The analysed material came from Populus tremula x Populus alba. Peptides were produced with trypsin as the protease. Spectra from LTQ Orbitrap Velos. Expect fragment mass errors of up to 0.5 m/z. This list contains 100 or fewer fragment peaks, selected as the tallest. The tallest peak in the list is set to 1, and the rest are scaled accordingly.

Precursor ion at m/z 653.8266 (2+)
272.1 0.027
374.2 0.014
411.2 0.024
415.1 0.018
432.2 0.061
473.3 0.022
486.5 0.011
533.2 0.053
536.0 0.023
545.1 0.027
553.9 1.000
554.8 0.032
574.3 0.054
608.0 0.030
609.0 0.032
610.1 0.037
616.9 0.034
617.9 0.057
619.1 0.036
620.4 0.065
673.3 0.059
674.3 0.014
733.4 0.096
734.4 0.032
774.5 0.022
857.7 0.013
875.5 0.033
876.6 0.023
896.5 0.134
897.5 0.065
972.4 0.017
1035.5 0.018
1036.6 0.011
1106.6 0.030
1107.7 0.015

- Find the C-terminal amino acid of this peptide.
  R (arginine).

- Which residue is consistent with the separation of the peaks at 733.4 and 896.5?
  With a residue mass of 163.1, tyrosine (Y) matches the gap of 163.1.

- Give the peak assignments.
  553.9 -> y(9)++; 896.5 -> y(7); 733.4 -> y(6); 897.5 -> y(7) iso1; 432.2 -> y(3); 673.3 -> b(6); 574.3 -> b(5); 533.2 -> y(4); 875.5 -> b(8); 734.4 -> y(6) iso1; 1106.6 -> y(9); 272.1 -> y(2); 411.2 -> b(4); 876.6 -> b(8) iso1; 774.5 -> b(7); 1035.5 -> b(9); 1107.7 -> y(9) iso1; 674.3 -> b(6) iso1; 1036.6 -> b(9) iso1

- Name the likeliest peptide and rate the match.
  AEPIYVTTC[+57.0215]PR
ID confidence: high

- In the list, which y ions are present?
  y2, y3, y4, y6, y7 and y9.